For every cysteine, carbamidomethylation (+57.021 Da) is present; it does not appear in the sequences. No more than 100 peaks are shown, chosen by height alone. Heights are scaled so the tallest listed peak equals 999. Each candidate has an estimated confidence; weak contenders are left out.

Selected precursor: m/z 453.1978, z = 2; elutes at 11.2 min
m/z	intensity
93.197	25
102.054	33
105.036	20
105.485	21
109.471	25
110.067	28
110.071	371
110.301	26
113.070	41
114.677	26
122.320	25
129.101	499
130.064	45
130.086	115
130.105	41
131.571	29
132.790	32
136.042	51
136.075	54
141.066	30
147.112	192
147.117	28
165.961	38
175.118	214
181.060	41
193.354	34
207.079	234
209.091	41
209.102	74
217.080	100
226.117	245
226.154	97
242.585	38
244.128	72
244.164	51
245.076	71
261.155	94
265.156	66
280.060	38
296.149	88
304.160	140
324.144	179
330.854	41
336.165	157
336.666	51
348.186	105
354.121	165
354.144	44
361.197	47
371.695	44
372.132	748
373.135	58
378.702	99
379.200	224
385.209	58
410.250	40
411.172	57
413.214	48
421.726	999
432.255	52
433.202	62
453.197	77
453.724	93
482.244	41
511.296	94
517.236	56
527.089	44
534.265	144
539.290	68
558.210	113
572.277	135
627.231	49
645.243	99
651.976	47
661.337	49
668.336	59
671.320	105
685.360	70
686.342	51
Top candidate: M[+31.9898]AHWSNK (prob. 0.90)
PTMs: dioxidation on M1; Chemical formula: C38H56N12O12S; Share of listed intensity explained: 44%; Backbone bonds with an ion: 5 of 6; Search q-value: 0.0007; Protein: Glutathione S-transferase Mu 1 (Gstm1, P10649); Observed mass: 904.381 Da; Order not fixed by the main ion series: M1-A2
Assignments:
m/z 147.112: y1
m/z 261.155: y2
m/z 348.186: y3
m/z 534.265: y4
m/z 671.320: y5
m/z 336.165: y5(2+)
m/z 372.132: b3
m/z 558.210: b4
m/z 645.243: b5
m/z 129.101: y1-H2O
m/z 130.086: y1-NH3
m/z 244.128: y2-NH3
m/z 517.236: y4-NH3
m/z 354.121: b3-H2O
m/z 627.231: b5-H2O
m/z 136.042: a1
m/z 207.079: a2
m/z 453.197: p(2+)
m/z 110.071: H immonium
m/z 130.105: y1-H2O 13C
m/z 336.666: y5(2+) 13C
m/z 373.135: b3 13C

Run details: The material is from Mus musculus. The digestion used trypsin. Peptides were fragmented with HCD and the spectra were recorded on Orbitrap Fusion Lumos.